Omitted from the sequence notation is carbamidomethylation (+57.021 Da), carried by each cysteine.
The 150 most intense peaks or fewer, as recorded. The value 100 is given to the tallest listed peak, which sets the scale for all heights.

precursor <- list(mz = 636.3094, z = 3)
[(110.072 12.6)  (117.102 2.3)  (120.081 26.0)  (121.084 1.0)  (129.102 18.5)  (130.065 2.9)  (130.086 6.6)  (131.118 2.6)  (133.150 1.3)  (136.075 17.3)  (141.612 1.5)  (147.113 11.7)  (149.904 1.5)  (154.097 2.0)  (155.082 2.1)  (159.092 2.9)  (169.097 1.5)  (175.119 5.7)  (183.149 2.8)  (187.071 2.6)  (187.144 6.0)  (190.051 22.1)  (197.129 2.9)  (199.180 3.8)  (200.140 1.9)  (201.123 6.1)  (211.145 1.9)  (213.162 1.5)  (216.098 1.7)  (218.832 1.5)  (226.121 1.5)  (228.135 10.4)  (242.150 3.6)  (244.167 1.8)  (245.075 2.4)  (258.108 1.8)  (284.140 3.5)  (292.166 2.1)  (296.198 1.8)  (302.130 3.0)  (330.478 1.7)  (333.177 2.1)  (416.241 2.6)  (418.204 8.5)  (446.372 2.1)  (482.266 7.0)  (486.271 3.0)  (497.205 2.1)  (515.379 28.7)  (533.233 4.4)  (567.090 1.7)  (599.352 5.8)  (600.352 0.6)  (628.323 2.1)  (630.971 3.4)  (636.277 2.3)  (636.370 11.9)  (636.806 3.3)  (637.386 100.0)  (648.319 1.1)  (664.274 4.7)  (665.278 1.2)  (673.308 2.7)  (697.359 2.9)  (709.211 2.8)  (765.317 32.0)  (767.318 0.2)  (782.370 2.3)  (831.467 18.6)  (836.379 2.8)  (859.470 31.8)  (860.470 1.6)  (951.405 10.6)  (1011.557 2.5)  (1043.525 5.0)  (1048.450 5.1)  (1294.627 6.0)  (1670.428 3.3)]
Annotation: y1 +R 175.119, y3 +NE 418.204, y4 +D 533.233, y5 +M 664.274, y6 +T 765.317, y7 +W 951.405, y8 +P 1048.450, b4 486.271, b5 +L 599.352, b7 +PY 859.470, b2-H2O 197.129, a2 187.144, immonium Y 136.075, immonium W 159.092, b5 isotope 600.352, y5 isotope 665.278, b7 isotope 860.470
Best candidate: LTDRLPYPWTMDNER
ID confidence: 0.99
Modifications: none | Monoisotopic mass: 1905.9043 Da | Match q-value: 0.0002 | Source protein: Vitellogenin (Vg, Q868N5) | Protein positions: 1101-1115 | Stretches of unproven order: L1-R4, P6-Y7, N13-E14

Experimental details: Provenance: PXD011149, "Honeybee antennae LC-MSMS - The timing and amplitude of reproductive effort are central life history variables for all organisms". Sample species: Apis mellifera. The digest was prepared with trypsin. Instrument for these spectra: Q Exactive.